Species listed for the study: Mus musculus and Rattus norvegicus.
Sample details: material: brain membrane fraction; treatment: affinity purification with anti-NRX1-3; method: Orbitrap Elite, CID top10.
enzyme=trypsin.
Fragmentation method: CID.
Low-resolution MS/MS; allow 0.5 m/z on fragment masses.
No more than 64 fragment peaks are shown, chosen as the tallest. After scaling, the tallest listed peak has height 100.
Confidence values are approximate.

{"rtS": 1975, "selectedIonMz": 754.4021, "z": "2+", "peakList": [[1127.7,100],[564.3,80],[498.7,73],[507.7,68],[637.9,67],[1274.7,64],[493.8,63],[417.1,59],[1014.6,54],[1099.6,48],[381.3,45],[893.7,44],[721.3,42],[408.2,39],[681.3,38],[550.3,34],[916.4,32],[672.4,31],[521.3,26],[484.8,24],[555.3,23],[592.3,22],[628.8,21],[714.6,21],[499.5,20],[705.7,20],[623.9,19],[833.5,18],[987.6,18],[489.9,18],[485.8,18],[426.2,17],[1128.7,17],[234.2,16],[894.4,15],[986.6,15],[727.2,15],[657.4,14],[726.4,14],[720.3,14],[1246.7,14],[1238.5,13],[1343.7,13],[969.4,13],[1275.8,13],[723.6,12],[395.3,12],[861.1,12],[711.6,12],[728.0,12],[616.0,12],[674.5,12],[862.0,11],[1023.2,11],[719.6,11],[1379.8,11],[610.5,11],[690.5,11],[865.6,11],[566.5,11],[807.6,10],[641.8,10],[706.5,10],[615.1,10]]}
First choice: LRGGHAGTTYIFSK
Probability: 0.99
Other candidates: none
Formula: C68H106N20O19
Precursor mass error: -3.1 ppm
Matched intensity: 46%
Residues the ladder does not order: L1-R2, G3-H5, G7-T9
Fragment matches:
234.2  y(2)
381.3  y(3)
657.4  y(5)
916.4  y(8)
987.6  y(9)
1238.5  y(12)
521.3  b(5)
592.3  b(6)
426.2  b(9)++
1014.6  b(10)
507.7  b(10)++
1127.7  b(11)
1274.7  b(12)
637.9  b(12)++
681.3  b(13)++
833.5  b(9)-H2O
1343.7  b(13)-H2O
986.6  a(10)
1246.7  a(12)
564.3  a(6) or b(11)++
1128.7  b(11) isotope
1275.8  b(12) isotope